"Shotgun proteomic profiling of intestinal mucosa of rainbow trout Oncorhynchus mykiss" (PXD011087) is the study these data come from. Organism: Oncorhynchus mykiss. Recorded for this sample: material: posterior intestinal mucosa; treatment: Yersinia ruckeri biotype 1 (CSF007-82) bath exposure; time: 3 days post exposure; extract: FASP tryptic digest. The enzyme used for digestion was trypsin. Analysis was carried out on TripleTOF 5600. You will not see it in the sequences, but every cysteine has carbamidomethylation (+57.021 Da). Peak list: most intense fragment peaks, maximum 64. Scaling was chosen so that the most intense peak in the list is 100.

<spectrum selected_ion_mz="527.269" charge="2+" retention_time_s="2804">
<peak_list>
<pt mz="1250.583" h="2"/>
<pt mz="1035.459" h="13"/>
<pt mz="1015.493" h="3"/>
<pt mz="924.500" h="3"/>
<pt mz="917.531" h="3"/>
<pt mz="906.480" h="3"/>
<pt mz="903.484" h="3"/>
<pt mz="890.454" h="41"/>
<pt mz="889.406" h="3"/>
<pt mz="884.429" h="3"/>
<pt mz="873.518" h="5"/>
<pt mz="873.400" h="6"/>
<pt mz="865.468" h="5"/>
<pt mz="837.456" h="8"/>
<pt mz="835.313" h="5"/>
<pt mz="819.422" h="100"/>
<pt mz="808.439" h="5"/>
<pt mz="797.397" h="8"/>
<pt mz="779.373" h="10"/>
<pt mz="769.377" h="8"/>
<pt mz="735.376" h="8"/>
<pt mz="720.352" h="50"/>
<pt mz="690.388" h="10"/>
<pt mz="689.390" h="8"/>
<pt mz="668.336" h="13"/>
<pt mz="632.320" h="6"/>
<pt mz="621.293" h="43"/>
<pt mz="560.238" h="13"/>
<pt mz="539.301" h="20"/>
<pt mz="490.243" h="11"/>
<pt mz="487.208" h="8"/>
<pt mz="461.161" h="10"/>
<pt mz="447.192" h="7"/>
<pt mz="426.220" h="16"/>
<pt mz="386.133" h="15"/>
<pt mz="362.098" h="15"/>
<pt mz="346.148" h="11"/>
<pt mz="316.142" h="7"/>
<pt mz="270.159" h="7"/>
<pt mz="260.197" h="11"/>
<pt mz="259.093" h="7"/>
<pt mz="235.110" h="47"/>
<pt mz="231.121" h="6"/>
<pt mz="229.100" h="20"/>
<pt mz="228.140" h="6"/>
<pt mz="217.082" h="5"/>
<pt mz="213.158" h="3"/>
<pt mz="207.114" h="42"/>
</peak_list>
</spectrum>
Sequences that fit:
  YAVVMDDIK [firm, 99%]
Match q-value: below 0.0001; Order not shown by the fragments: I8-K9
Fragment ions: 207.11 is a2, 235.11 is b2, 260.20 is y2, 362.10 is internal MDD, 490.24 is y4, 621.29 is y5, 720.35 is y6, 819.42 is y7, 889.41 is b8-H2O, 890.45 is y8